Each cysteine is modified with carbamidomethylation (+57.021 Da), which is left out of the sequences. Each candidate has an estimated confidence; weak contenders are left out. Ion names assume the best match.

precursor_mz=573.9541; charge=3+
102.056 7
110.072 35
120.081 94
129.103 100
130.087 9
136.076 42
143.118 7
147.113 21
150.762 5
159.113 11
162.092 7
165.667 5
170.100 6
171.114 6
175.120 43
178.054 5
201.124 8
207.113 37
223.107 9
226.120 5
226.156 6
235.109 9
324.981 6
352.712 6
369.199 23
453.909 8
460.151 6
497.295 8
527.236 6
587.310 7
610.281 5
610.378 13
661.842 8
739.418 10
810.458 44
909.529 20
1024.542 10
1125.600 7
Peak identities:
120.08 → imm. F
810.46 → y7
175.12 → y1
207.11 → a2
110.07 → imm. H
369.20 → y3
909.53 → y8
610.38 → y5
739.42 → y6
1024.54 → y9
235.11 → b2
497.30 → y4
1125.60 → y10
102.06 → imm. E
143.12 → int. VA-CO
171.11 → int. VA
Peptide matches:
1. FSVGGM(ox)TDVAEIKGHR [99%]
Modifications: oxidation on M6
Formula: C73H118N22O24S
Precursor error: -0.3 ppm
Backbone bonds with an ion: 10 of 15
Observed mass: 1718.840 Da
Order not fixed by the main ion series: F1-S2, V3-M6, G14-H15

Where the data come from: The sample material stems from Homo sapiens. Recorded for this sample: material: ejaculated spermatozoa. Proteins were subjected to digestion with trypsin. Fragmentation: HCD.